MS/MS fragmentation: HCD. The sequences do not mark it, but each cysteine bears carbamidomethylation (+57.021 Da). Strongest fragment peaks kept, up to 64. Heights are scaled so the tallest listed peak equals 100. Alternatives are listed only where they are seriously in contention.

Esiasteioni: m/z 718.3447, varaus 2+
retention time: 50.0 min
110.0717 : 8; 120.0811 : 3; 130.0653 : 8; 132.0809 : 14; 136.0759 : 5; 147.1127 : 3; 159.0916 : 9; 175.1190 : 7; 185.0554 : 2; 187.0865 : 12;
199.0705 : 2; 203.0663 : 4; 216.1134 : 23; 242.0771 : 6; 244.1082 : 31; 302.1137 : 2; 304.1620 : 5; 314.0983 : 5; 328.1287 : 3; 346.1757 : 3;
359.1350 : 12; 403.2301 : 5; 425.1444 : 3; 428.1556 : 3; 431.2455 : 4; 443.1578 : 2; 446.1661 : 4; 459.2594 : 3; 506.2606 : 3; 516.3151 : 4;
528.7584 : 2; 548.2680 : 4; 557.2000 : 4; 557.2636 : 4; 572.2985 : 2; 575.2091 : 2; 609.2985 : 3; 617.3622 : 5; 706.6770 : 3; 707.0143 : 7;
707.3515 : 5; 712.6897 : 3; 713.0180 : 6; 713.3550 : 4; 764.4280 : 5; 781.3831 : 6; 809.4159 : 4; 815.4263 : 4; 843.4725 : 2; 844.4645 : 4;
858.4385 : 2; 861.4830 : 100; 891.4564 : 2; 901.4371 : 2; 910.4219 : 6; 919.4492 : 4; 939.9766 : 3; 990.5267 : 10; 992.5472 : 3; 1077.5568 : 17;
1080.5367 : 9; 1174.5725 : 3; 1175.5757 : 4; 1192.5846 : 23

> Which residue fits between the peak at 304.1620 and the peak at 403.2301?
The spacing comes out at 99.0681. That corresponds to valine (V), residue mass 99.0684.

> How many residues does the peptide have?
12 amino acid residues.

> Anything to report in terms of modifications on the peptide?
No, nothing to report.

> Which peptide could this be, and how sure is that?
GWDSEPFTLVER (confident)

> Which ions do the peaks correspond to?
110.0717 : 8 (?); 120.0811 : 3 (imm. F); 130.0653 : 8 (?); 132.0809 : 14 (?); 136.0759 : 5 (?); 147.1127 : 3 (?); 159.0916 : 9 (imm. W); 175.1190 : 7 (y1); 185.0554 : 2 (DS-H2O internal); 187.0865 : 12 (?);
199.0705 : 2 (?); 203.0663 : 4 (DS internal); 216.1134 : 23 (a2); 242.0771 : 6 (?); 244.1082 : 31 (b2); 302.1137 : 2 (WD internal); 304.1620 : 5 (y2); 314.0983 : 5 (?); 328.1287 : 3 (?); 346.1757 : 3 (PFT internal);
359.1350 : 12 (b3); 403.2301 : 5 (y3); 425.1444 : 3 (?); 428.1556 : 3 (b4-H2O); 431.2455 : 4 (y7 2+); 443.1578 : 2 (?); 446.1661 : 4 (b4); 459.2594 : 3 (PFTL internal); 506.2606 : 3 (?); 516.3151 : 4 (y4);
528.7584 : 2 (?); 548.2680 : 4 (?); 557.2000 : 4 (b5-H2O); 557.2636 : 4 (?); 572.2985 : 2 (?); 575.2091 : 2 (b5); 609.2985 : 3 (?); 617.3622 : 5 (y5); 706.6770 : 3 (?); 707.0143 : 7 (?);
707.3515 : 5 (?); 712.6897 : 3 (?); 713.0180 : 6 (?); 713.3550 : 4 (?); 764.4280 : 5 (y6); 781.3831 : 6 (?); 809.4159 : 4 (?); 815.4263 : 4 (?); 843.4725 : 2 (y7-H2O); 844.4645 : 4 (y7-NH3);
858.4385 : 2 (?); 861.4830 : 100 (y7); 891.4564 : 2 (?); 901.4371 : 2 (?); 910.4219 : 6 (?); 919.4492 : 4 (?); 939.9766 : 3 (?); 990.5267 : 10 (y8); 992.5472 : 3 (?); 1077.5568 : 17 (y9);
1080.5367 : 9 (?); 1174.5725 : 3 (y10-H2O); 1175.5757 : 4 (?); 1192.5846 : 23 (y10)

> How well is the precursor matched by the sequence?
The calculated value is m/z 718.3462, and the resulting error is -2.2 ppm.

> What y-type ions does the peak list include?
y1, y2, y3, y4, y5, y6, y7, y8, y9 and y10.

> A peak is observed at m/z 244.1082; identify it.
The identity of the m/z 244.1082 peak is b2: the first 2 residues (GW), charge 1+.

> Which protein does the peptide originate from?
Cytosolic non-specific dipeptidase (CNDP2, Q96KP4), residues 110 to 121.